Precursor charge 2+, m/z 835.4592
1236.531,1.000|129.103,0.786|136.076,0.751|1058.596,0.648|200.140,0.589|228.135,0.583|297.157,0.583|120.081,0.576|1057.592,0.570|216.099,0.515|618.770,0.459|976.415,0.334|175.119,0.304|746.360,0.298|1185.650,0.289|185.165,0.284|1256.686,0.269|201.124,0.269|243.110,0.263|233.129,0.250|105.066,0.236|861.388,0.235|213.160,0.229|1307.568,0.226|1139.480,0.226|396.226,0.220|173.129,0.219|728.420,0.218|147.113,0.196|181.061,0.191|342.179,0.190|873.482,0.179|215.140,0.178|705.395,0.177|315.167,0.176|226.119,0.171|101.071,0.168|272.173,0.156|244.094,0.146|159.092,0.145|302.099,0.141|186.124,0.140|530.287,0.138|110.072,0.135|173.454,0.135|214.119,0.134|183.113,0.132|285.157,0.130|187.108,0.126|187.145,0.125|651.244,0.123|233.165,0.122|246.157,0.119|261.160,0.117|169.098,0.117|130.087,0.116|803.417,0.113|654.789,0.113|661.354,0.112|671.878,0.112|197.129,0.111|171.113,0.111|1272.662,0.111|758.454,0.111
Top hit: NLSVAGAPSLVELNASK - good
Mods: none
Molecular formula: C72H124N20O25
Error: -0.5 ppm
Explained intensity: 32%
Backbone bonds with an ion: 7 of 16
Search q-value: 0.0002
Fragment assignments:
y_1: 147.11
y_6: 661.35
y_10: 1057.59
y_12: 1185.65
y_13: 1256.69
b_2: 228.14
b_3: 315.17
y_1-18: 129.10
y_1-17: 130.09
b_3-18: 297.16
b_4-18: 396.23
a_2: 200.14
int(GAP): 226.12
y_10 13C: 1058.60
Probable co-eluting peptide: SQQDYNFSDIAPYDDSEFHAR (3+), giving y_1 175.12, b_2 216.10, y_2 246.16, y_4 530.29, y_6 746.36, y_7 861.39, y_8 976.42, y_9 1139.48, y_10 1236.53, y_11 1307.57

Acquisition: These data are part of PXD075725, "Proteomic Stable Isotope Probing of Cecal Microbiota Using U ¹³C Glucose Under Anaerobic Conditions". Sample details: organism: mouse cecal microbiota; treatment: 100% U-13C glucose labelling; medium: deoxygenated M9 medium with 0.3 g/L sodium thioglycolate; setting: anaerobic incubation. For digestion, trypsin was used. How were the spectra acquired? On Orbitrap Fusion Lumos, using HCD.